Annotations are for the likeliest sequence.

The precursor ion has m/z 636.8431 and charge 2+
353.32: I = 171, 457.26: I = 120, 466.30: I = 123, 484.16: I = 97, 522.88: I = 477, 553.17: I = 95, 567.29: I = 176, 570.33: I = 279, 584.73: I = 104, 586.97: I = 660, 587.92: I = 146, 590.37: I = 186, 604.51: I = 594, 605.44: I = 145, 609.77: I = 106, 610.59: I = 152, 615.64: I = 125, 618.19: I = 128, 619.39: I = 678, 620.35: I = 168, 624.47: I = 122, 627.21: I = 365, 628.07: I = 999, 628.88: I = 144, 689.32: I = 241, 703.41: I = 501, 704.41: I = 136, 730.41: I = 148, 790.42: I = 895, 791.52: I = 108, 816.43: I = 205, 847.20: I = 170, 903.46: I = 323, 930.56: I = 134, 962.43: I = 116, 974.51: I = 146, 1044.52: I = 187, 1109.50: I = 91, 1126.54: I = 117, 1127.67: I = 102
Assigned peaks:
703.41,y6
816.43,y7 +I
930.56,y8 +N
1044.52,y9 +N
522.88,y9^2
457.26,b4
570.33,b5 +I
1126.54,b10
553.17,b5-NH3
1109.50,b10-NH3
628.07,parent-H2O^2
704.41,y6+i
1127.67,b10+i
ID: DINNINTELVK
Assignment confidence: 99%
Mods: none; Formula: C54H93N15O20; Share of listed intensity explained: 34%; Bond coverage: 5 of 10; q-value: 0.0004

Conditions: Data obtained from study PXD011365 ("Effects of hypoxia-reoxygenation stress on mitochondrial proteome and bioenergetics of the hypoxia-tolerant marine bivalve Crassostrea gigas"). Species sampled: Magallana gigas. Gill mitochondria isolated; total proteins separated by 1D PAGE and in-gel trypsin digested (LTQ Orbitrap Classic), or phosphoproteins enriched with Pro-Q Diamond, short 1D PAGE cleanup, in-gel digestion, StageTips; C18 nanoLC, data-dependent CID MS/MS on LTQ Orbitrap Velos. Sample conditions: material: gill mitochondria; extract: phosphoprotein-enriched mitochondrial proteins. Protease for the digest: trypsin. Fragment m/z values are accurate only to about 0.5.